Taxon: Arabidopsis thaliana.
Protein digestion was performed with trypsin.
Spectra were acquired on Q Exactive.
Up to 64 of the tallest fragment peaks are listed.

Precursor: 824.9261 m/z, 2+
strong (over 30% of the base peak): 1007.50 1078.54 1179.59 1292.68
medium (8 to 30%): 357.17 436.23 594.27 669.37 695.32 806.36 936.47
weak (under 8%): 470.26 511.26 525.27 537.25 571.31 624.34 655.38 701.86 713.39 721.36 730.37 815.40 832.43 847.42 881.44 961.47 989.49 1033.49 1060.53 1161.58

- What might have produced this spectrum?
  VEQITAALQTGTSSDK
Conf.: 99%
Close rivals: nothing close

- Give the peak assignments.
  537.25 = y5, 695.32 = y7, 936.47 = y9, 1007.50 = y10, 1078.54 = y11, 1179.59 = y12, 1292.68 = y13, 470.26 = b4, 571.31 = b5, 713.39 = b7, 806.36 = y8-NH3, 989.49 = y10-H2O, 1060.53 = y11-H2O, 1161.58 = y12-H2O, 701.86 = y14-H2O++, 624.34 = b6-H2O

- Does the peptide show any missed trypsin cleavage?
  No site was missed.

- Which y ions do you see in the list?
  y5, y7, y9, y10, y11, y12 and y13.

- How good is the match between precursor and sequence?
  The computed m/z is 824.9230; the error is therefore +3.7 ppm.

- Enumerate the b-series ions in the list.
  b4, b5 and b7.